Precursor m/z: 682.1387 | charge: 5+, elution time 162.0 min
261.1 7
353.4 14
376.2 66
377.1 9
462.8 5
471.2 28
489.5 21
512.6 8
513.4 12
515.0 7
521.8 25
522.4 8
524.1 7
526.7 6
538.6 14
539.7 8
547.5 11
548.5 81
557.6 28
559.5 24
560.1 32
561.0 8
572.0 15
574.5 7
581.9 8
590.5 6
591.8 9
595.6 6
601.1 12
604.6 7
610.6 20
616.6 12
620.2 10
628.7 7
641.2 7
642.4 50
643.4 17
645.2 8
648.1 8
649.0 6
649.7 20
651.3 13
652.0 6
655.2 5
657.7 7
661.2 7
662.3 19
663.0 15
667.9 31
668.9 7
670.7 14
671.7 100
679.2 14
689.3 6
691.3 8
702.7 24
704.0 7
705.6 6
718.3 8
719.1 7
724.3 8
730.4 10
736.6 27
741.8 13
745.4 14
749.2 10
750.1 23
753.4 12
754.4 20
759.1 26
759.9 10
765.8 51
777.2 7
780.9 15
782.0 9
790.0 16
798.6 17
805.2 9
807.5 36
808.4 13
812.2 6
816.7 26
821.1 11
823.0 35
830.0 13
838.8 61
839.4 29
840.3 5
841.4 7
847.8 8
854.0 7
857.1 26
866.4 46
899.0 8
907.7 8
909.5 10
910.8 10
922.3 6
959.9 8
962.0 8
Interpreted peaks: 376.2 y_1, 489.5 y_2, 590.5 y_3, 765.8 y_20(3+), 823.0 y_22(3+), 780.9 b_14(2+), 816.7 b_15(2+), 866.4 b_16(2+), 807.5 b_15-18(2+), 377.1 y_1 13C
Assignment: (+229.16)-SPPVAMETASTGMAAVPDALDHS(+79.97)PSSTLK(+229.16)
Posterior probability: 0.45
Alternative assignments: (+229.16)-SPPVAMETASTGMAAVPDALDHSPSS(+79.97)TLK(+229.16), 0.25; (+229.16)-SPPVAMETASTGMAAVPDALDHSPS(+79.97)STLK(+229.16), 0.20; (+229.16)-SPPVAMETASTGMAAVPDALDHSPSST(+79.97)LK(+229.16), 0.05
The peaks do not settle the modification site.

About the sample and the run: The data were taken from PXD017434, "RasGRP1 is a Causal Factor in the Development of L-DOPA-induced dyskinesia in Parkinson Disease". The sample is from Mus musculus. The sample: material: striatum; treatment: L-DOPA; extract: phosphopeptide enrichment (Fe-NTA). Digestion was done with trypsin. The instrument was Orbitrap Fusion, and the fragmentation method was CID. The fragment scans are low resolution (about ±0.5 m/z).